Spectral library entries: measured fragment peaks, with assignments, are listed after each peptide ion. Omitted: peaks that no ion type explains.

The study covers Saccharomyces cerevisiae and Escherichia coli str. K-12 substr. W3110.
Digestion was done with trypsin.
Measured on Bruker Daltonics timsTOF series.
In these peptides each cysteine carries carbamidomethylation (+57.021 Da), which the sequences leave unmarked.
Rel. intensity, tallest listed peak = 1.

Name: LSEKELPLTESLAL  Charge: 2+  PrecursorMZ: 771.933
441.237 0.08 b4-NH3
455.766 0.04 b8²⁺
458.255 0.03 b4
569.291 0.04 b5-H2O
570.808 0.19 b10²⁺
587.304 0.16 b5
661.862 0.12 b12-H2O²⁺
697.381 0.03 b13-H2O²⁺
697.873 0.08 b13-NH3²⁺
700.385 0.56 b6
706.877 0.05 y13-NH3²⁺
797.437 0.06 b7
825.467 0.05 y8-H2O
843.480 0.22 y8
882.523 0.03 a8
910.519 0.38 b8
993.555 0.19 b9-H2O
1011.571 0.46 b9
1122.601 0.25 b10-H2O
1140.617 0.07 b10
1209.632 1.00 b11-H2O
1227.642 0.50 b11
1322.720 0.25 b12-H2O
1340.734 0.04 b12
1411.763 0.09 b13
Probability correct: 99%

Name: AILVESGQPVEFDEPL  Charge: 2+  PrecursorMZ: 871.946
229.154 0.27 y2
298.214 0.21 b3
342.204 0.09 int(LVE)
521.185 0.21 int(EFDE)
526.327 0.22 b5
613.356 0.15 b6
620.289 0.15 y5
670.388 0.17 b7
717.308 0.60 int(PVEFDE)
749.337 0.39 y6
770.440 0.14 a8
780.412 0.12 b8-H2O
798.433 1.00 b8
927.446 0.09 y8-H2O
945.452 0.85 y8
966.559 0.09 a10
976.536 0.07 b10-H2O
994.558 0.09 b10
995.561 0.11 b10 M+1
1123.601 0.29 b11
1385.693 0.13 b13
1514.722 0.19 b14
Probability correct: 99%

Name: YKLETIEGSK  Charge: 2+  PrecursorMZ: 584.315
291.165 0.08 y3
420.208 0.28 y4
502.784 0.17 y9²⁺
634.339 0.27 y6
745.371 0.23 y7-H2O
763.384 0.21 y7
876.464 1.00 y8
1167.627 0.38 parent
Probability correct: 99%